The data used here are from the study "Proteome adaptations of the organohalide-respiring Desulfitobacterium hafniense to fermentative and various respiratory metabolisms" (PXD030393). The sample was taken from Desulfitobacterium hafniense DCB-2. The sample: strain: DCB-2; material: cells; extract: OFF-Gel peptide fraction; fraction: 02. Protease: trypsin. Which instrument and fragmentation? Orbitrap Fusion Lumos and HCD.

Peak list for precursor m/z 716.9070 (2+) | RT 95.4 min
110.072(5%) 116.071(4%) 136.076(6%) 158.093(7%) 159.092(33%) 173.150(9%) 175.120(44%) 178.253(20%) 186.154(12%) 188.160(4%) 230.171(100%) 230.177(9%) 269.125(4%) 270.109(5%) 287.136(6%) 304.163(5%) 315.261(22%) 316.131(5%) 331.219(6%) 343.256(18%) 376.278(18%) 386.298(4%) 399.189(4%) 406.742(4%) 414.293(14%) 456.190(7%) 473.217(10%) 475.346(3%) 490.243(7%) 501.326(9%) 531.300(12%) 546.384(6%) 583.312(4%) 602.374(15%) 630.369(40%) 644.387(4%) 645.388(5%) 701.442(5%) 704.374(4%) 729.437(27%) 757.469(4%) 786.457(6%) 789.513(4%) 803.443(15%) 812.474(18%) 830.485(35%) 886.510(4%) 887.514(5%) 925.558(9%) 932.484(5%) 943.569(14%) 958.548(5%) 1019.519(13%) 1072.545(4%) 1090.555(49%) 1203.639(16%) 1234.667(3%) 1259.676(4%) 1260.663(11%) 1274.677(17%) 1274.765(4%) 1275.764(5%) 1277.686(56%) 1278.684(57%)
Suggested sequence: [+229.1629]-IASEVTLWER (prob. 50%); [+229.1629]-LASEVTIWER (prob. 50%)
These differ only by I and L, which have the same mass.
Precursor neutral mass: 1431.799 Da
Interpreted peaks under the best match: y1-NH3 (158.093), W immonium (159.092), y1 (175.120), tag ion (230.171), y2-NH3 (287.136), y2 (304.163), a1 (315.261), WE internal (316.131), b1 (343.256), a2 (386.298), b2 (414.293), y3-NH3 (473.217), y3 (490.243), b3 (501.326), a4 (602.374), b4 (630.369), a5 (701.442), y5 (704.374), b5 (729.437), y6 (803.443), b6-H2O (812.474), b6 (830.485), b7-H2O (925.558), y7 (932.484), b7 (943.569), y8 (1019.519), y9-H2O (1072.545), y9 (1090.555)